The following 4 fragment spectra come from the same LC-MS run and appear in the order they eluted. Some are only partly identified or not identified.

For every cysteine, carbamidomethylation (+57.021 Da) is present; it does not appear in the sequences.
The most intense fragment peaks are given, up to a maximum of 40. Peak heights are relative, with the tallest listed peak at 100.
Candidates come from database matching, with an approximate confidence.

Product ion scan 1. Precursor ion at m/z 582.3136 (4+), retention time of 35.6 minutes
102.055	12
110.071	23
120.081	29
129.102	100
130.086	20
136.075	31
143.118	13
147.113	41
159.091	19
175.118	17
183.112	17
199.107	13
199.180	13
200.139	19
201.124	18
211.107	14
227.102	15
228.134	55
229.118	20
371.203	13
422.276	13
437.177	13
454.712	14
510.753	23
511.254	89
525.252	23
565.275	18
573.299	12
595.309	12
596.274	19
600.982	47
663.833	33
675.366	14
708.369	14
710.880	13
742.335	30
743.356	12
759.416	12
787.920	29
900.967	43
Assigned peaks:
102.055: E immonium
129.102: y1-18
130.086: y1-17
147.113: y1
200.139: a2
201.124: y2-17
211.107: b2-17
228.134: b2
600.982: y18(3+)
675.366: y13(2+)
710.880: y14(2+)
759.416: y15(2+)
787.920: y16(2+)
900.967: y18(2+)
Proposed peptides:
* LNLGGAPEGPAGTGKTETTKDLAK (fairly high)
Calculated mass: 2325.2176 Da

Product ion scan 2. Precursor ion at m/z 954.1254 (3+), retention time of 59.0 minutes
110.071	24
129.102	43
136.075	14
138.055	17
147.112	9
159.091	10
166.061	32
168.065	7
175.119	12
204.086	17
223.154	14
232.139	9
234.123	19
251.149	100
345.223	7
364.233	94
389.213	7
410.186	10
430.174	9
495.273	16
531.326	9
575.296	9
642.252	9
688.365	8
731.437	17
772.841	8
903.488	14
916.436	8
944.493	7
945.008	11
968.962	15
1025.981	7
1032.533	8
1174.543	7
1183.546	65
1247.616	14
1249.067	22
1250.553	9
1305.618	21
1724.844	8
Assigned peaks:
110.071: H immonium
136.075: Y immonium
175.119: y1
223.154: a2
232.139: y2
251.149: b2
345.223: y3
364.233: b3
430.174: int. PSMN
495.273: b4
531.326: y5
642.252: int. PSMNPD
688.365: y13(2+)
731.437: y7
903.488: y9
968.962: y18(2+)
1025.981: y19(2+)
1032.533: y10
1174.543: y22-18(2+)
1183.546: y22(2+)
1247.616: y12
1249.067: y23(2+)
1305.618: y24(2+)
1724.844: y16
Proposed peptides:
* IHLMPSMNPDGYEKSQEGDSISVIGR (high)
Calculated mass: 2859.3531 Da

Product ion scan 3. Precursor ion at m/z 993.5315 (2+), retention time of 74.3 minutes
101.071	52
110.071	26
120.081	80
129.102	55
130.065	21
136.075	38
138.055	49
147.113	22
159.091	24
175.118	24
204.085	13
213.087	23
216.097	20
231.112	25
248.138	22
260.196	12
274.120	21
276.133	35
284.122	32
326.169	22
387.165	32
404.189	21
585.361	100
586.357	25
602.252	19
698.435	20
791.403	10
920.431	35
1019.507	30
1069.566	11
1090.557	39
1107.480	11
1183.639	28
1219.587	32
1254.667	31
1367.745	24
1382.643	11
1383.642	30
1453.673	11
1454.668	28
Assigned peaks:
101.071: a1
120.081: F immonium
129.102: y1-18
147.113: y1
248.138: a2
260.196: y2
276.133: b2
326.169: int. LPD
387.165: b3-17
404.189: b3
585.361: y5
602.252: b5-17
698.435: y6
1183.639: y10
Proposed peptides:
* QFQSQLADLQ(+0.98)QLPDILK (low)
* QFQSQLADLQQ(+0.98)LPDILK (low)

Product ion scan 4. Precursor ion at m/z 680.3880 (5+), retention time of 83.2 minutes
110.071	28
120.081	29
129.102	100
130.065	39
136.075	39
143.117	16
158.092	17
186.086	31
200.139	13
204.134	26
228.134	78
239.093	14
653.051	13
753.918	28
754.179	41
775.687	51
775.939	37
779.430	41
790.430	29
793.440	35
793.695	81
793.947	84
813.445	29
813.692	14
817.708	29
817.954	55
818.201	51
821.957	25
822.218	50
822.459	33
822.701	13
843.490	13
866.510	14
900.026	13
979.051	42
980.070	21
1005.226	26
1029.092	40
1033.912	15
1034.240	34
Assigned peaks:
110.071: H immonium
129.102: y1-18
136.075: Y immonium
200.139: a2
204.134: y2
228.134: b2
653.051: y17(3+)
779.430: y13(2+)
790.430: y7
843.490: y14(2+)
900.026: y15(2+)
979.051: y17(2+)
1033.912: y28(3+)
1034.240: y28(3+) isotope
Proposed peptides:
* INASTDSLAKDLIVSALKLIQYHLTQQTKGK (fairly high)
Calculated mass: 3396.8981 Da

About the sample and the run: Organism: Homo sapiens. Sample conditions: material: ejaculated spermatozoa. Peptides were generated by digestion with trypsin. The fragments were produced by HCD.